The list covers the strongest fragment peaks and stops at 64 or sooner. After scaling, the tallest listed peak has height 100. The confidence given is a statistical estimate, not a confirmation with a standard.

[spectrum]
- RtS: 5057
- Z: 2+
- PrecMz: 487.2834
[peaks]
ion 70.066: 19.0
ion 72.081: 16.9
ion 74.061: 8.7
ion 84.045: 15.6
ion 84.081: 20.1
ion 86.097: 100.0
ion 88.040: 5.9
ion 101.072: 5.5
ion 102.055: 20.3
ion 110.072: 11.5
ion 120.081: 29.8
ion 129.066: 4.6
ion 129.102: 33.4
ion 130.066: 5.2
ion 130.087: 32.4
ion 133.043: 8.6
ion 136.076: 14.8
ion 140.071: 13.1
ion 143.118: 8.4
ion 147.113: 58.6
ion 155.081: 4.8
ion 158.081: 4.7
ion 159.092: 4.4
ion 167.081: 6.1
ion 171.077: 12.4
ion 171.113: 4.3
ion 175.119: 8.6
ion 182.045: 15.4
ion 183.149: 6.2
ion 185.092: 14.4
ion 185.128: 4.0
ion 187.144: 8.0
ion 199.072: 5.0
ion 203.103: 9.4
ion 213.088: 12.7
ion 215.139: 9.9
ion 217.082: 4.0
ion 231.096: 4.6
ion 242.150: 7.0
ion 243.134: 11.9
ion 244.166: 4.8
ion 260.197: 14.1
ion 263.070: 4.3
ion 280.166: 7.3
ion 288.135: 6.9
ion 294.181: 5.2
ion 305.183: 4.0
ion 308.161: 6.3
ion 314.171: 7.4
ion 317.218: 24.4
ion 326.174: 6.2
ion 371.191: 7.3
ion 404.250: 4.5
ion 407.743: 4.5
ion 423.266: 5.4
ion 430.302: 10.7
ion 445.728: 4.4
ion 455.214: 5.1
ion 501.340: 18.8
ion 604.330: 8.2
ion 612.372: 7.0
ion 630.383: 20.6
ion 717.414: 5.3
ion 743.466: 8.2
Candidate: ETLEAIGIK
Confidence in the match: 99%
Also possible: none in contention
Elemental formula: C43H76N10O15; Cleavages seen: 7 of 8; Source protein: Serpin domain-containing protein (srp-2, O17365); Position in protein: 271-279; Neutral mass: 972.552 Da
Peaks accounted for: 74.06 = immonium T; 84.05 = immonium E-H2O; 84.08 = immonium K-NH3; 86.10 = immonium L/I; 102.06 = a1+; 129.10 = y1-H2O+; 130.09 = y1-NH3+; 143.12 = int(IG-CO); 147.11 = y1+; 171.11 = int(IG); 185.13 = int(AI); 187.14 = int(TL-CO); 203.10 = a2+; 213.09 = b2-H2O+; 215.14 = int(TL); 231.10 = b2+; 242.15 = int(AIG); 243.13 = int(LE); 260.20 = y2+; 314.17 = int(LEA); 317.22 = y3+; 326.17 = b3-H2O+; 371.19 = int(EAIG); 430.30 = y4+; 455.21 = b4-H2O+; 501.34 = y5+; 612.37 = y6-H2O+; 630.38 = y6+; 743.47 = y7+

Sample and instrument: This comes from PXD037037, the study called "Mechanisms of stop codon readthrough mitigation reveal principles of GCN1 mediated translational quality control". Species in the dataset: Caenorhabditis elegans and Homo sapiens. Digestion: trypsin. Note that the data were acquired on Q Exactive HF with HCD fragmentation.